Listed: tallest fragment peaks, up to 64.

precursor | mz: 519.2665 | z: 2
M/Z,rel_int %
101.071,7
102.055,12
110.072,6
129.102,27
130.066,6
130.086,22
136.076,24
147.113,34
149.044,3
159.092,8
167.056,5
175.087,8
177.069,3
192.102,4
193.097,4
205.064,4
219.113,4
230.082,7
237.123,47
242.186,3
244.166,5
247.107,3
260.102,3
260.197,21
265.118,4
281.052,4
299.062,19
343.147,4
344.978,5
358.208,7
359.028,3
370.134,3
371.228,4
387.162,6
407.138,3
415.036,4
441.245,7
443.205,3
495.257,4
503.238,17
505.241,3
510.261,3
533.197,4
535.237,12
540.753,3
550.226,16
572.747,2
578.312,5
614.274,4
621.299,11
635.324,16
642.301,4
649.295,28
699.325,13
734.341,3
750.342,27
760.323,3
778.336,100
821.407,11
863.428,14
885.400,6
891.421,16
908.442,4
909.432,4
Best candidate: [Formyl]-SRDYVELK, 0.80 or other, 0.20
Fragment matches: 778.34 b6 | 147.11 y1 | 649.30 b5 | 750.34 a6 | 129.10 y1-H2O | 136.08 Imm-Y | 130.09 y1-NH3 | 260.20 y2 | 891.42 b7 | 550.23 b4 | 863.43 a7 | 102.06 Imm-E | 621.30 a5 | 387.16 b3 | 533.20 b4-NH3 | 371.23 y3-H2O | 242.19 y2-H2O | 510.26 precursor-H2O^2 | 760.32 b6-H2O | 370.13 b3-NH3

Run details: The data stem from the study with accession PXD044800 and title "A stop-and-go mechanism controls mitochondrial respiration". The sample was sourced from Saccharomyces cerevisiae. Experimental condition: material: mitochondria. For digestion, trypsin was used. The instrument used was Orbitrap Exploris 480.